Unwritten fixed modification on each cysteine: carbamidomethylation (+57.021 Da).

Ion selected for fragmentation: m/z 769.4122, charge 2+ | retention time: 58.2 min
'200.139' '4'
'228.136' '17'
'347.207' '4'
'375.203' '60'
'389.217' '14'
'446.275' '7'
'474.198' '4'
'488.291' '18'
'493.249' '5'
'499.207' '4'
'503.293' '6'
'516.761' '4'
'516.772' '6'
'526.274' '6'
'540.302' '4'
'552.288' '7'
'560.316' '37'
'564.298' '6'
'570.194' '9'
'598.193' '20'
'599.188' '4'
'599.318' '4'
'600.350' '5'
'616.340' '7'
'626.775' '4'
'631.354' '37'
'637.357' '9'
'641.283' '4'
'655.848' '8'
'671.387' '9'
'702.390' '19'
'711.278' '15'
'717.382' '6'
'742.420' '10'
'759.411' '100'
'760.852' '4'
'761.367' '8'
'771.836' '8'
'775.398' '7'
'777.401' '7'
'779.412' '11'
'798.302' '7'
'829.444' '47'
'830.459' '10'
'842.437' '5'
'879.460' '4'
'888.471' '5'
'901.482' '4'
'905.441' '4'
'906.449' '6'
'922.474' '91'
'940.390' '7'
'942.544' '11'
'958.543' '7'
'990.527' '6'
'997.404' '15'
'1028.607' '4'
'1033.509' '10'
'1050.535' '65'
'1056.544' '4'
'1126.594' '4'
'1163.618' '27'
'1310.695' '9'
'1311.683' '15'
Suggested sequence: NIFIQYGAAGGGLTR - 0.99
Modified residues: none | Theoretical neutral mass: 1536.8049 Da | Error: +3.2 ppm | Backbone bonds with an ion: 10 of 14 | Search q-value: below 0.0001 | Observed mass: 1536.810 Da | Residues the ladder does not order: N1-I2, G12-R15
Annotated peaks: 446.28 = y4, 503.29 = y5, 560.32 = y6, 631.35 = y7, 702.39 = y8, 759.41 = y9, 922.47 = y10, 1050.54 = y11, 1163.62 = y12, 1310.70 = y13, 655.85 = y13^2+, 228.14 = b2, 375.20 = b3, 488.29 = b4, 616.34 = b5, 779.41 = b6, 905.44 = y10-17, 1033.51 = y11-17, 516.76 = y11-18^2+, 599.32 = b5-17, 200.14 = a2, 347.21 = a3, 389.22 = internal-FIQ

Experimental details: The analysed material came from Adineta vaga. The sample: material: whole animal soluble protein extract. Proteins were subjected to digestion with trypsin. Instrument used: timsTOF Pro.